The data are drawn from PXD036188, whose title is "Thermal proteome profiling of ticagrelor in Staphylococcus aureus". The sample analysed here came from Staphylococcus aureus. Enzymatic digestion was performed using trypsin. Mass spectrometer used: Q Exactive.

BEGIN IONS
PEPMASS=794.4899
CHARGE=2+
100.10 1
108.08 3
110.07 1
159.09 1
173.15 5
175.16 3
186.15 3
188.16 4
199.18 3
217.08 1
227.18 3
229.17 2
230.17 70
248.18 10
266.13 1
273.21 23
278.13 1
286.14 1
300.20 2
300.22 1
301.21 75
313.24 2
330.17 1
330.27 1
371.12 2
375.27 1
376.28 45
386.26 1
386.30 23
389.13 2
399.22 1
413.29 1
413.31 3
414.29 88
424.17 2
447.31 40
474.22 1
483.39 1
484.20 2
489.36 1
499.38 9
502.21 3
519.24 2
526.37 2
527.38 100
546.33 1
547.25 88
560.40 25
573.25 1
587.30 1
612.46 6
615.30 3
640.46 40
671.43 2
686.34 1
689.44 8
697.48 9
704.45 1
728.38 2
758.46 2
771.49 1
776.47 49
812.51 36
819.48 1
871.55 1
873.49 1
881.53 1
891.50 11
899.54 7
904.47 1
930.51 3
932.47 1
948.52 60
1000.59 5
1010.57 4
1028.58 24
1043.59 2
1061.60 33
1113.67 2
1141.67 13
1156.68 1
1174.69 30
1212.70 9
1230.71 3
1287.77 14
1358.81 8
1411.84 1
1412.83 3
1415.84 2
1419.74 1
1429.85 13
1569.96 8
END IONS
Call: [+229.1629]-AILIGDSEIAK[+229.1629], probability 99%
Molecular formula: C66[13C]8H128N14[15N]2O21 | Calculated mass: 1586.9649 Da | Precursor error: +0.2 ppm | Order not shown by the fragments: none
Interpreted peaks:
int(IL-CO): 199.18
int(SE): 217.08
int(IL): 227.18
tag ion: 230.17
a1: 273.21
int(IGD): 286.14
b1: 301.21
int(SEI): 330.17
y1: 376.28
a2: 386.30
int(GDSE): 389.13
int(LIGD): 399.22
b2: 414.29
y2: 447.31
a3: 499.38
b3: 527.38
y3: 560.40
a4: 612.46
b4: 640.46
y4-H2O: 671.43
y4: 689.44
b5: 697.48
y5-H2O: 758.46
y5: 776.47
b6: 812.51
a7: 871.55
y6-H2O: 873.49
b7-H2O: 881.53
y6: 891.50
b7: 899.54
y7-H2O: 930.51
y7: 948.52
a8: 1000.59
b8-H2O: 1010.57
b8: 1028.58
y8-H2O: 1043.59
y8: 1061.60
a9: 1113.67
b9: 1141.67
y9-H2O: 1156.68
y9: 1174.69
b10: 1212.70
y10: 1287.77